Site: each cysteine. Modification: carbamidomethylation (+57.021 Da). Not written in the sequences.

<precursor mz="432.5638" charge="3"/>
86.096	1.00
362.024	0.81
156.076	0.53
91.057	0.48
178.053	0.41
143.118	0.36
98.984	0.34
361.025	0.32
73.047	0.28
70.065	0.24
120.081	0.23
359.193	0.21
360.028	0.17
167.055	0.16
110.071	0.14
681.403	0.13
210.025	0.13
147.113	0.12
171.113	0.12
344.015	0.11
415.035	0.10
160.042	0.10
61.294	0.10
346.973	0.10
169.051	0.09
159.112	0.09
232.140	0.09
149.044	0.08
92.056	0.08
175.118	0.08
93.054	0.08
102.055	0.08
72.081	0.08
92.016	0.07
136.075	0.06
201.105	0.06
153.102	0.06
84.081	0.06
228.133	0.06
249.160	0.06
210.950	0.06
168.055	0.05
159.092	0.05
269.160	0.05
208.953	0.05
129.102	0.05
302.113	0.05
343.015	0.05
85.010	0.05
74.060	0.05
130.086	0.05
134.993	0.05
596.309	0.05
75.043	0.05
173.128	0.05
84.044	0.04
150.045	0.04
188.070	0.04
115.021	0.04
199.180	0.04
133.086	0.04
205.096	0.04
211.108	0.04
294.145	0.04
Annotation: 147.113 is y1 +K | 74.060 is y1++ | 359.193 is y3 +PD | 294.145 is y5++ +PM | 171.113 is b2 +LG | 596.309 is b6 | 129.102 is y1-H2O | 130.086 is y1-NH3 | 153.102 is b2-H2O | 143.118 is a2 | 70.065 is Imm-P | 84.081 is Imm-K-NH3 | 86.096 is Imm-L/I
Proposed peptides: {"LGRPDGIPMPDK": "30%"}
Neutral mass: 1294.670 Da

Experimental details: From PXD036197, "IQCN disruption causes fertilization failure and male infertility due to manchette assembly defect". The sample was sourced from Mus musculus. Conditions of this sample: strain: C57BL/6J; material: testis; time: 8 weeks of age; extract: calmodulin immunoprecipitation eluate. Enzymatic digestion was performed using trypsin. Mass spectrometer used: Q Exactive HF. The software merged each recognised isotope cluster into one peak at charge 1.